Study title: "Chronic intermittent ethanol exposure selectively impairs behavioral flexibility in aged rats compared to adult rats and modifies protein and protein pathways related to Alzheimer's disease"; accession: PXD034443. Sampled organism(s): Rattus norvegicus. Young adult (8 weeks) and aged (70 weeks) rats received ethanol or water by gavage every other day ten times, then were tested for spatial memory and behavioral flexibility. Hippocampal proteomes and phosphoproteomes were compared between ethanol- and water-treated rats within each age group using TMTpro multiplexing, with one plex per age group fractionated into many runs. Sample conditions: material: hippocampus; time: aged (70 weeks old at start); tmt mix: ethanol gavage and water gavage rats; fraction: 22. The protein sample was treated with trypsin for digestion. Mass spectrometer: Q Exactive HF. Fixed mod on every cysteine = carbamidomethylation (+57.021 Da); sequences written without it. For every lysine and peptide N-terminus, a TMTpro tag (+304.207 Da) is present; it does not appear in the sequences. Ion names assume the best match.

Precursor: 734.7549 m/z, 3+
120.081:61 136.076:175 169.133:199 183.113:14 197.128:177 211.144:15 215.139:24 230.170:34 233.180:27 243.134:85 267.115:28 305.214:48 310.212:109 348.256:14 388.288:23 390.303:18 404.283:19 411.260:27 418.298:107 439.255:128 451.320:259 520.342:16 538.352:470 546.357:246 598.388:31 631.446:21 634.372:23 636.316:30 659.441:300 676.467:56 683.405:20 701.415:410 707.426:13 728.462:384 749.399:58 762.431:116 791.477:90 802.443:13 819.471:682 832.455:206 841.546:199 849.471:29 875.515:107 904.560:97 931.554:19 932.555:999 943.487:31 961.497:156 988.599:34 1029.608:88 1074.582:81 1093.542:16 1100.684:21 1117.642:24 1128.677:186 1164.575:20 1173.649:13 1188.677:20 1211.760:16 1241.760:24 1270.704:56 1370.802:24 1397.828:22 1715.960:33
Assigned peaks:
y1 +K: 451.32
y2 +S: 538.35
y3 +Y: 701.42
y4 +M: 832.46
y5 +E: 961.50
y6 +L: 1074.58
y7 +V: 1173.65
y8 +P: 1270.70
b1 +L: 418.30
b2 +Q: 546.36
b3 +L: 659.44
b4 +C: 819.47
b5 +L: 932.56
b6 +P: 1029.61
b7 +V: 1128.68
b8 +L: 1241.76
b9 +E: 1370.80
y2-H2O: 520.34
y3-H2O: 683.41
y5-H2O: 943.49
b4-NH3: 802.44
a1: 390.30
a3: 631.45
a4: 791.48
a5: 904.56
a7: 1100.68
internal PV-CO: 169.13
internal PV: 197.13
internal LP: 211.14
internal LE-CO: 215.14
internal LE: 243.13
internal LPV: 310.21
internal PVLE: 439.26
immonium Y: 136.08
intact tag: 305.21
Leading candidate: LQLCLPVLEMYSK
Certainty: 99%
Also possible: none
Formula: C88[13C]14H170N18[15N]4O26S2 | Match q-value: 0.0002 | From protein: Exocyst complex component 6 (Exoc6, O54923)